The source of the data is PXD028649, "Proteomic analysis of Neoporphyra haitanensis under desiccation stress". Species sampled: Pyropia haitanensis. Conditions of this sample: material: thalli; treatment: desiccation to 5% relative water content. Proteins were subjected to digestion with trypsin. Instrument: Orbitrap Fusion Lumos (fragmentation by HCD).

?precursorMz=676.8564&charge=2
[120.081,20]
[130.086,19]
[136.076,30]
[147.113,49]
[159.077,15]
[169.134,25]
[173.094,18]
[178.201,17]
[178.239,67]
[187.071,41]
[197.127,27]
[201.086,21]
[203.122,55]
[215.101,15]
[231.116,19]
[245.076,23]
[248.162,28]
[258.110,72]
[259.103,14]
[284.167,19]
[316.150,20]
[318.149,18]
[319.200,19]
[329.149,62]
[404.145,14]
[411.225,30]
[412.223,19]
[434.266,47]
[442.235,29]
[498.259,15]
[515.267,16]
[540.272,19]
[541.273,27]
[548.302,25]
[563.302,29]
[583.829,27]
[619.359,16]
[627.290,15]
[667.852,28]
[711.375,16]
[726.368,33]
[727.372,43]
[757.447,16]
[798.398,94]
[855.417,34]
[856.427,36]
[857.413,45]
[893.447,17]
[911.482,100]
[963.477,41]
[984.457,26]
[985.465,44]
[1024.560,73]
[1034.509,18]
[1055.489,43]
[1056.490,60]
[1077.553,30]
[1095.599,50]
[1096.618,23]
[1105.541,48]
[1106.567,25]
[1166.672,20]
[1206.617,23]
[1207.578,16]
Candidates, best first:
- DAAALISAVEAATK plus a sodium ion in place of a proton (+21.982 Da), site not determined (90%)
Measured neutral mass: 1351.698 Da
Assignments: y1-NH3 at 130.086, y1 at 147.113, a2 at 159.077, int AT at 173.094, b2 at 187.071, y2 at 248.162, b3 at 258.110, y3 at 319.200, b4 at 329.149, b5 at 442.235, y11^2 at 548.302, y12^2 at 583.829, precursor-H2O^2 at 667.852, y7 at 711.375, y8 at 798.398, y9 at 911.482, b10 at 963.477, y10 at 1024.560, b11 at 1034.509, a12 at 1077.553, y11 at 1095.599, b12 at 1105.541, b13 at 1206.617